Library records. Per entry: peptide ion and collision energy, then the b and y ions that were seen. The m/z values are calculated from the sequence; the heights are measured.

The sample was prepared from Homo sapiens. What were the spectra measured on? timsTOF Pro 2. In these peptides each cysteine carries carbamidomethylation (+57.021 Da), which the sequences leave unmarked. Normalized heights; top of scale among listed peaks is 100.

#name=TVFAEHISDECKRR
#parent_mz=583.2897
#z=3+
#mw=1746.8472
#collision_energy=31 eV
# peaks
• 348.1918,21% (b3)
• 374.6978,60% (y5^2+)
• 475.7273,35% (y7^2+)
• 532.2693,49% (y8^2+)
• 600.7988,71% (y9^2+)
• 619.3457,9% (y4)
• 665.3201,51% (y10^2+)
• 700.8386,45% (y11^2+)
• 748.3882,9% (y5)
• 774.3728,100% (y12^2+)
• 798.4145,19% (b7)
• 950.4473,19% (y7)

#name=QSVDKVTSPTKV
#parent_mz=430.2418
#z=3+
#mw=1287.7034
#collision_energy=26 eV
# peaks
• 266.1605,54% (y5^2+)
• 347.2289,55% (y3)
• 423.2218,46% (b8^2+)
• 430.1932,77% (b4)
• 430.2660,55% (y8^2+)
• 444.2816,60% (y4)
• 487.7795,32% (y9^2+)
• 531.3137,29% (y5)
• 537.3137,59% (y10^2+)
• 586.3195,66% (b11^2+)
• 632.3614,100% (y6)
• 731.4298,45% (y7)
• 845.4363,22% (b8)
• 974.5517,31% (y9)

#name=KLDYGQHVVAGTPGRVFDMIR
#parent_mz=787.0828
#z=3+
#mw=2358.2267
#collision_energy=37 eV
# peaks
• 419.2435,70% (y3)
• 520.2766,18% (b4)
• 660.3481,60% (y12^2+)
• 759.4165,91% (y14^2+)
• 827.9459,47% (y15^2+)
• 842.4155,63% (b7)
• 891.9752,54% (y16^2+)
• 920.4860,86% (y17^2+)
• 971.0025,42% (b18^2+)
• 1002.0176,37% (y18^2+)
• 1090.5826,100% (y9)
• 1111.5895,98% (b10)
• 1116.0731,81% (y20^2+)

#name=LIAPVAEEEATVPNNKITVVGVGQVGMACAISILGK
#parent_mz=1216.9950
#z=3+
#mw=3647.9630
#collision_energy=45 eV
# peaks
• 317.2183,15% (y3)
• 395.2653,18% (b4)
• 430.3024,15% (y4)
• 517.3344,14% (y5)
• 610.3305,32% (y12^2+)
• 630.4185,29% (y6)
• 674.3598,64% (y13^2+)
• 694.4134,14% (b7)
• 752.4047,14% (y15^2+)
• 780.9155,56% (y16^2+)
• 861.4863,14% (y8)
• 895.4883,35% (b17^2+)
• 932.5234,43% (y9)
• 946.0122,96% (b18^2+)
• 952.4986,32% (b9)
• 995.5464,14% (b19^2+)
• 1045.0806,32% (b20^2+)
• 1073.5913,65% (b21^2+)
• 1120.5853,100% (y11)
• 1123.1256,93% (b22^2+)
• 1213.6665,38% (y24^2+)
• 1215.6655,38% (b24^2+)
• 1219.6537,35% (y12)
• 1223.6519,29% (b12)
• 1263.2008,50% (y25^2+)
• 1265.1998,57% (b25^2+)
• 1293.7106,15% (b26^2+)
• 1313.7246,38% (y26^2+)
• 1320.7046,33% (b13)
• 1347.7123,17% (y13)
• 1359.2307,50% (b27^2+)
• 1394.7493,36% (b28^2+)
• 1404.7338,32% (y14)
• 1413.7644,36% (y28^2+)
• 1478.2858,14% (y29^2+)
• 1560.8236,64% (y16)
• 1566.8252,15% (b31^2+)
• 1659.8921,51% (y17)
• 1666.8833,29% (b33^2+)
• 1676.3862,64% (y33^2+)

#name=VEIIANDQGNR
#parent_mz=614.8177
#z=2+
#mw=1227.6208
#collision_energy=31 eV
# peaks
• 229.1183,29% (b2)
• 289.1619,8% (y2)
• 342.2024,55% (b3)
• 346.1833,9% (y3)
• 455.2864,4% (b4)
• 474.2419,34% (y4)
• 526.3235,8% (b5)
• 589.2689,18% (y5)
• 703.3118,45% (y6)
• 755.3934,2% (b7)
• 774.3489,100% (y7)
• 887.4330,55% (y8)
• 940.4734,7% (b9)
• 1000.5170,36% (y9)
• 1054.5164,1% (b10)
• 1129.5596,10% (y10)

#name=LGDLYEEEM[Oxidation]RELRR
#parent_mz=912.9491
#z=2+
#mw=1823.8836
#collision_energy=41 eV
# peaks
• 331.2201,45% (y2)
• 444.3041,100% (y3)
• 562.2872,89% (b5)
• 876.4832,47% (y6)
• 1134.5684,98% (y8)
• 1252.5514,83% (b10)
• 1381.5940,62% (b11)
• 1650.7792,55% (b13)